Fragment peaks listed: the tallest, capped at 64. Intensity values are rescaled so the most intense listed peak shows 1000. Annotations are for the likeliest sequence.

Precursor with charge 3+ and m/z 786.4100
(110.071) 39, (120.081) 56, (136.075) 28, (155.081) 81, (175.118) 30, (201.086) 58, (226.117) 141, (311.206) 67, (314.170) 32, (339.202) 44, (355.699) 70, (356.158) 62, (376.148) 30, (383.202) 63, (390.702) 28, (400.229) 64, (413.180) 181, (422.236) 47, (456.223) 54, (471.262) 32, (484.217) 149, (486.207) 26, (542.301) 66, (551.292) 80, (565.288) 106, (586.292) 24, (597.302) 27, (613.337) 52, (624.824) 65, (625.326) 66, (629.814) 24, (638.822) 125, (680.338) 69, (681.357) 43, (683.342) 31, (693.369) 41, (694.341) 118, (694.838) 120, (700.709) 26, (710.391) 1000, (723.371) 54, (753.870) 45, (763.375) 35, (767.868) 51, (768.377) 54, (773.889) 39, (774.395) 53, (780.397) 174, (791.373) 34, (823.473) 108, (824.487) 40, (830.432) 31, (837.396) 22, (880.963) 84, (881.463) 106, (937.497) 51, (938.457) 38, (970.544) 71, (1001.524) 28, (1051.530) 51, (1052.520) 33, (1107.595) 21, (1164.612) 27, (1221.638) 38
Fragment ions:
- 175.118: y1
- 400.229: y3
- 471.262: y4
- 542.301: y5
- 613.337: y6
- 710.391: y7
- 355.699: y7 2+
- 823.473: y8
- 970.544: y9
- 1107.595: y10
- 1164.612: y11
- 1221.638: y12
- 723.371: y14 2+
- 773.889: y15 2+
- 830.432: y16 2+
- 880.963: y17 2+
- 937.497: y18 2+
- 1001.524: y20 2+
- 356.158: b3
- 413.180: b4
- 484.217: b5
- 597.302: b6
- 694.341: b14 2+
- 767.868: b15 2+
- 383.202: y3-NH3
- 693.369: y7-NH3
- 680.338: b7-H2O
- 456.223: a5
- 780.397: precursor-H2O 3+
- 155.081: int PG
- 226.117: int PQ
- 339.202: int PGAI
- 110.071: immonium H
- 120.081: immonium F
- 694.838: b14 2+ isotope
- 768.377: b15 2+ isotope
- 774.395: y15 2+ isotope
- 881.463: y17 2+ isotope
ID: [Gln->pyro-Glu]-QFPGAITLTHSGGHFIPAAAPQR, very high
Chemical formula: C108H161N31O29; Calculated monoisotopic mass: 2356.2076 Da; Mass error: +0.2 ppm; Explained intensity: 75%; Backbone bonds with an ion: 18 of 22; Protein's organism: Homo sapiens; Precursor neutral mass: 2356.208 Da; Order not fixed by the main ion series: Q1-P3, H10-S11, P21-Q22

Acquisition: The sample was obtained from Homo sapiens. Acquired with HCD fragmentation.